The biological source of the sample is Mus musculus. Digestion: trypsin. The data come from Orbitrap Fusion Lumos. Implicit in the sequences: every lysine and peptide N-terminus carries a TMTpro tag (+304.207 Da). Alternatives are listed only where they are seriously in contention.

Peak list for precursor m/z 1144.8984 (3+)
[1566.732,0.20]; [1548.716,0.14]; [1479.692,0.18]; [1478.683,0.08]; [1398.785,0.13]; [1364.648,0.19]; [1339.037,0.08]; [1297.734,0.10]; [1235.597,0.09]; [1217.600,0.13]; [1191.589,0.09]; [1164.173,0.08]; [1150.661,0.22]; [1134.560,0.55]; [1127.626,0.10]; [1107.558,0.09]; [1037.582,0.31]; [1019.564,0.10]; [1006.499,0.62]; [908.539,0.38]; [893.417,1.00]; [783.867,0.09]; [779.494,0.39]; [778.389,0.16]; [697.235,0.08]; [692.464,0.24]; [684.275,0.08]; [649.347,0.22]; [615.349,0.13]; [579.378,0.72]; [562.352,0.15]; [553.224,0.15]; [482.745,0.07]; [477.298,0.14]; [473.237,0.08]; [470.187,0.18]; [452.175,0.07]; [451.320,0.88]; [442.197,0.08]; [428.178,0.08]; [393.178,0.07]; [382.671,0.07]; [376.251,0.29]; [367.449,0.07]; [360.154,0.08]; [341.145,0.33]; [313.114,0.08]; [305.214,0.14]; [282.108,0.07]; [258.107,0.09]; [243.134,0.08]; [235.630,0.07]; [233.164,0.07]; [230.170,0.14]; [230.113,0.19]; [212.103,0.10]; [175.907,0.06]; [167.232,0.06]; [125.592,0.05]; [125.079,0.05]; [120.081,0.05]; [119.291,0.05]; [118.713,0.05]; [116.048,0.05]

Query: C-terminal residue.
K = lysine.

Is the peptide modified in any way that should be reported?
Nope.

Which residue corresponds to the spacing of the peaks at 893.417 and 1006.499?
That is a gap of 113.082, so it matches leucine or isoleucine (L/I) (residue mass 113.084).

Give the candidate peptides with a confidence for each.
ATGDEDLQTENSPDQETFLEESLQK (very strong)

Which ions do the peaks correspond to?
{"Imm-F": 120.081, "int(QT-H2O)": 212.103, "int(QT)": 230.113, "int(LE)": 243.134, "int(QE)": 258.107, "tag ion": 305.214, "int(PDQ)": 341.145, "b1+": 376.251, "int(ENSP)": 428.178, "y1+": 451.320, "int(PDQE)": 470.187, "b2+": 477.298, "y2-NH3+": 562.352, "y2+": 579.378, "b4+": 649.347, "y3+": 692.464, "b5+": 778.389, "y4+": 779.494, "b6+": 893.417, "y5+": 908.539, "b7+": 1006.499, "y6-H2O+": 1019.564, "y6+": 1037.582, "b8+": 1134.560, "y7+": 1150.661, "b9-H2O+": 1217.600, "b9+": 1235.597, "y8+": 1297.734, "b10+": 1364.648, "y9+": 1398.785, "b11+": 1478.683}

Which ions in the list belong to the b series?
b1, b2, b4, b5, b6, b7, b8, b9, b10 and b11.

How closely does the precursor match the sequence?
From the calculated m/z, 1144.8977, an error of +0.6 ppm follows.

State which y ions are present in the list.
y1, y2, y3, y4, y5, y6, y7, y8 and y9.

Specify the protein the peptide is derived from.
Isoform 3 of Titin (Ttn, A2ASS6-3), residues 3752 to 3776.